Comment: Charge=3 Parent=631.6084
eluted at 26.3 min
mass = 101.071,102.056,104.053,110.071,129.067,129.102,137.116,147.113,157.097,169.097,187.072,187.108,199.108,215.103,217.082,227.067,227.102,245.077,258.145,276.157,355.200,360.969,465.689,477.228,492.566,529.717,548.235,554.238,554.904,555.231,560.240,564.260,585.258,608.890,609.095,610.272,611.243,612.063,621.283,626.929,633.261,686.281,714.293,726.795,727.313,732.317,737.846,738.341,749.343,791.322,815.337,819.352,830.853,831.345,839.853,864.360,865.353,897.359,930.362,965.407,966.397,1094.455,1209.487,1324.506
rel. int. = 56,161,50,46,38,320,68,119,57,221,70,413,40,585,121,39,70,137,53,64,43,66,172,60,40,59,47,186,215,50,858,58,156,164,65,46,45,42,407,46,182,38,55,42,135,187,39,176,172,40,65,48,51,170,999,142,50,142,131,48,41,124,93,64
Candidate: VDPEKDN[Deamidated]ETDQGSNSEK (99%)
Elemental formula: C74H117N21O37 | Monoisotopic mass: 1891.7919 Da | Backbone bonds with an ion: 15 of 16 | Taxon: Homo sapiens
Fragment assignments: {"Q immonium": 101.07, "E immonium": 102.06, "y1-18": 129.10, "y1": 147.11, "a2": 187.11, "internal-PE-28": 199.11, "b2": 215.10, "internal-TD": 217.08, "internal-N[Deamidated]E-18": 227.07, "internal-PE": 227.10, "internal-N[Deamidated]E": 245.08, "y2-18": 258.15, "y2": 276.16, "y4": 477.23, "y15(3+)": 560.24, "y5": 564.26, "y6": 621.28, "internal-PEKDN[Deamidated]E": 714.29, "y13(2+)": 726.80, "y7-17": 732.32, "y7": 749.34, "y14(2+)": 791.32, "y15-18(2+)": 830.85, "y15-17(2+)": 831.35, "y15(2+)": 839.85, "y8": 864.36, "b16-17(2+)": 865.35, "y16(2+)": 897.36, "y9": 965.41, "y10": 1094.46, "y11": 1209.49, "y12": 1324.51}

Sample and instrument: Species: Homo sapiens. Recorded for this sample: material: prostate tissue, FFPE radical prostatectomy; extract: whole cell protein extract, FASP digest; method: super-SILAC spike-in, SAX fractionation, Q Exactive. The protease used was trypsin. Spectra were acquired by HCD fragmentation.